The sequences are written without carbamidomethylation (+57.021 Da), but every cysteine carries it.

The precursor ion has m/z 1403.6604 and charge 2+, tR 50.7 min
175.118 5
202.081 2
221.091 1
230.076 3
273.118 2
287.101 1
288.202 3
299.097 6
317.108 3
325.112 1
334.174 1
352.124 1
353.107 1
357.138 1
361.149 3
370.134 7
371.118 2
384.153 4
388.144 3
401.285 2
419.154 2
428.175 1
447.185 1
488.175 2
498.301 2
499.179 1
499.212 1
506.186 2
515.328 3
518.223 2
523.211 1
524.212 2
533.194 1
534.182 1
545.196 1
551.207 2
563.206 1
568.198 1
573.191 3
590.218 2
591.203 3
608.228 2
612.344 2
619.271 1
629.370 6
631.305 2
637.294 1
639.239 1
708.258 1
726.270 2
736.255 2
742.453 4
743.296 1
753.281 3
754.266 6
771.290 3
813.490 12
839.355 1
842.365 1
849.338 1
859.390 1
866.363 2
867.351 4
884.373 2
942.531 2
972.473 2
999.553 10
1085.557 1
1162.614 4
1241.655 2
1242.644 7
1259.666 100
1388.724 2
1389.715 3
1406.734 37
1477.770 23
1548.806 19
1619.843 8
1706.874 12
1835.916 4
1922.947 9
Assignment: DNSAYGYLSESAAAFPYGEALNNILR
Posterior probability: 99%
PTMs: none
Theoretical neutral mass: 2805.3246 Da
Error: -6.5 ppm
Intensity explained: 89%
Bond coverage: 24 of 25
Source protein: Demethylmenaquinone methyltransferase (menG, A5FJX1)
Position in protein: 193-218
Neutral mass: 2805.306 Da
Residues whose order the peaks leave open: D1-N2
Ion assignments: 1259.67 y11; 1406.73 y12; 1477.77 y13; 1548.81 y14; 1706.87 y16; 813.49 y7; 999.55 y9; 1922.95 y18; 1619.84 y15; 1242.64 y11-NH3; 370.13 b4-H2O; 299.10 b3-H2O; 754.27 b7-NH3; 629.37 y5; 175.12 y1; 1835.92 y17; 1162.61 y10; 742.45 y6; 867.35 b8-NH3; 384.15 internal YGY; 771.29 b7; 515.33 y4; 388.14 b4; 753.28 b7-H2O; 1389.72 y12-NH3; 591.20 b6-NH3; 288.20 y2; 230.08 b2; 317.11 b3; 1241.66 y11-H2O; 608.23 b6; 942.53 y8; 401.29 y3; 866.36 b8-H2O; 884.37 b8; 551.21 b5; 202.08 a2; 590.22 b6-H2O; 498.30 y4-NH3; 518.22 internal PYGEA; 1388.72 y12-H2O; 273.12 internal NSA; 612.34 y5-NH3; 371.12 b4-NH3; 631.31 internal PYGEAL; 221.09 internal YG; 447.19 internal PYGE; 334.17 internal GYL; 743.30 a7; 534.18 b5-NH3; 533.19 b5-H2O; 523.21 a5

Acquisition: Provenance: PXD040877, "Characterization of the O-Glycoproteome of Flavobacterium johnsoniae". The sample derives from Flavobacterium johnsoniae UW101. Sample details: strain: UW101; material: soluble fraction; extract: SDS-PAGE gel bands, trypsin digest. Digest: trypsin. Source instrument: Orbitrap Fusion Lumos.